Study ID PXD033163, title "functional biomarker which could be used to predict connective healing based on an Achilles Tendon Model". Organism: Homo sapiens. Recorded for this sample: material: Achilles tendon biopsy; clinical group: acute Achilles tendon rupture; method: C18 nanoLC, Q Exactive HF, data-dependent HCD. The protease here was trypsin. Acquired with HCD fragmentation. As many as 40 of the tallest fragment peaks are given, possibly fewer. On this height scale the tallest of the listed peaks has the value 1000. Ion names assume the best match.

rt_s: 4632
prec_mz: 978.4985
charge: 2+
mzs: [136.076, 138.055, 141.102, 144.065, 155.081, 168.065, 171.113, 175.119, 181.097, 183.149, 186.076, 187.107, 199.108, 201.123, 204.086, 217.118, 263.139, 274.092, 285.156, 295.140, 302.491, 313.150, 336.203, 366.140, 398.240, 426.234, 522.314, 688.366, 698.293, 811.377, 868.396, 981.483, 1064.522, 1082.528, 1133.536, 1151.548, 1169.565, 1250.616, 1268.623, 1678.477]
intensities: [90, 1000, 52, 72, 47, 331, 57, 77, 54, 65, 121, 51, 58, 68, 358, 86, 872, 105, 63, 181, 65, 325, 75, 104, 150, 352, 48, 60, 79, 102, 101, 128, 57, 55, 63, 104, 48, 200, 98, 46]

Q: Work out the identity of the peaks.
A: 263.139 y2 +PF | 688.366 y6 | 336.203 b3 +VVH | 698.293 b6 +C(+57.02)SD | 811.377 b7 +L | 868.396 b8 +G | 981.483 b9 +L | 1082.528 b10 +T | 1169.565 b11 +S | 1268.623 b12 +V | 1064.522 b10-H2O | 1151.548 b11-H2O | 1250.616 b12-H2O | 295.140 PTN-H2O internal | 313.150 PTN internal | 426.234 PTNI internal

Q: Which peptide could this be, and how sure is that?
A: VVHC(+57.02)SDLGLTSVPTNIPF
Match probability: 0.99
Alternative assignments: n/a